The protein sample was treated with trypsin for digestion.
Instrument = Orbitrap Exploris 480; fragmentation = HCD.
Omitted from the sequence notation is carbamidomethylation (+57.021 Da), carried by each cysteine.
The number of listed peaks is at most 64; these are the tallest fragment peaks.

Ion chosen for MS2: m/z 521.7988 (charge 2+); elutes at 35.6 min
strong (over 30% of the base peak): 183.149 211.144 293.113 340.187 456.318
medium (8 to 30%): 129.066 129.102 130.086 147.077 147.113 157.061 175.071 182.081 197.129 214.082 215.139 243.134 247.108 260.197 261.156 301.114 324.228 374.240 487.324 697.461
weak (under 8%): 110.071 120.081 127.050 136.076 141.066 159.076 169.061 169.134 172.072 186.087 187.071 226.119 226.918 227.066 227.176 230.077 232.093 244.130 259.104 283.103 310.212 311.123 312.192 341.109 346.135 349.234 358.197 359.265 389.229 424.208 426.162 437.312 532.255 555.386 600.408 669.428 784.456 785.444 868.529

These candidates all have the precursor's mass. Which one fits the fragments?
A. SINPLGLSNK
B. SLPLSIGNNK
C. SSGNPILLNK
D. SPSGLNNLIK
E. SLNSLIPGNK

(C)
Looking at matched b and y ions, we get 2 for A, 2 for B, 11 for C, 3 for D and 2 for E.

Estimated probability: 0.99
Peaks accounted for:
m/z 129.102: y1-H2O
m/z 130.086: y1-NH3
m/z 147.077: a2
m/z 147.113: y1
m/z 157.061: b2-H2O
m/z 175.071: b2
m/z 214.082: b3-H2O
m/z 232.093: b3
m/z 244.130: y2-NH3
m/z 259.104: int(SGN)
m/z 261.156: y2
m/z 324.228: int(PIL)
m/z 346.135: b4
m/z 349.234: y6++
m/z 374.240: y3
m/z 426.162: b5-NH3
m/z 437.312: int(PILL)
m/z 487.324: y4
m/z 600.408: y5
m/z 697.461: y6
m/z 868.529: y8